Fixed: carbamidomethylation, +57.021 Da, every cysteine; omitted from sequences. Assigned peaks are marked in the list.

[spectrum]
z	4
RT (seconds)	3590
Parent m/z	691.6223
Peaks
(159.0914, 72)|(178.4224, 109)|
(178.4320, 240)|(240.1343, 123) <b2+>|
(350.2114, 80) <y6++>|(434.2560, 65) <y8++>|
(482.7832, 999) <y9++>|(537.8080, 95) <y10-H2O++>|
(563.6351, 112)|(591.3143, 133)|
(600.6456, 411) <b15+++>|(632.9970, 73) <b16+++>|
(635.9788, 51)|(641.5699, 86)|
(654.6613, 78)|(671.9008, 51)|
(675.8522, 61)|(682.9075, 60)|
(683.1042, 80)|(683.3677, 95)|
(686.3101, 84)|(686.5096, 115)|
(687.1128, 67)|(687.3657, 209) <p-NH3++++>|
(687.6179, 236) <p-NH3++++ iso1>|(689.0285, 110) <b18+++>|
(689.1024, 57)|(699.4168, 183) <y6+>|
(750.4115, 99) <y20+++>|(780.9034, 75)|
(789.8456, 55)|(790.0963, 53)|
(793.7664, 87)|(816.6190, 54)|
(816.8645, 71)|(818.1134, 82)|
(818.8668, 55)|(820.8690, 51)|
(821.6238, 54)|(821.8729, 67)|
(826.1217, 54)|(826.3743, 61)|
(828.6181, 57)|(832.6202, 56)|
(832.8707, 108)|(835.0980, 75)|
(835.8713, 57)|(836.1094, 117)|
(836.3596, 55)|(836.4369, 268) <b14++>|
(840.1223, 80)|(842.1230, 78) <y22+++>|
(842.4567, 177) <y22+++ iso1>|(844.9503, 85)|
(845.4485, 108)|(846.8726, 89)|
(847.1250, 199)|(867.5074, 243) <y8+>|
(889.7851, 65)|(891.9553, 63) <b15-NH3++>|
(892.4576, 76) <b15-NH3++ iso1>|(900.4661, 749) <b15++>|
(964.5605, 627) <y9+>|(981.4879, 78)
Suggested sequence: (pyro)-QKFQSVFTVTRQTHQPPAPNSLIR
Confidence: 0.90
Competing matches: none close
Modifications: cyclisation to pyroglutamate on the N-terminus
Monoisotopic mass: 2762.4616 Da
Mass error: -0.6 ppm
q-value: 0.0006
Protein: Complement C1q subcomponent subunit C (C1QC, P02747)
Organism: Homo sapiens

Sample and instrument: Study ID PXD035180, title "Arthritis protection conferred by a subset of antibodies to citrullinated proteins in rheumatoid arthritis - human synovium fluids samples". Organism of origin: Homo sapiens. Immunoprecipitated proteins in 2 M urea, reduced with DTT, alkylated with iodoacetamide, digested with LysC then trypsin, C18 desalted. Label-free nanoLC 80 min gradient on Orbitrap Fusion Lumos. Experimental condition: material: synovial fluid, immunoprecipitated; clinical group: rheumatoid arthritis. Digestion enzyme: trypsin. Instrument used: Orbitrap Fusion Lumos. Fragmentation used: HCD.